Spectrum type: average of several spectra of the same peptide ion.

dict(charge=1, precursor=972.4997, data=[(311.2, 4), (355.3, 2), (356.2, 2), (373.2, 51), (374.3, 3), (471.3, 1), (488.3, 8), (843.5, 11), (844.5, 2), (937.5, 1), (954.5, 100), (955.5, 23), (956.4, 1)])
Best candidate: ELLEDPTR
ID confidence: firm
Share of listed intensity explained: 83%; Cleavages seen: 3 of 7; Protein: Dihydrolipoyllysine-residue succinyltransferase component of 2-oxoglutarate dehydrogenase complex (sucB, P0AFG6); Order not fixed by the main ion series: L2-E4, P6-R8
Peak assignments:
y3	373.2
y3 isotope	374.3
y4	488.3
y7	843.5
y7 isotope	844.5
p-H2O	954.5

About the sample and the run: Species sampled: Escherichia coli. MS2 fragmentation method: CID. The fragment scans are low resolution (about ±0.5 m/z).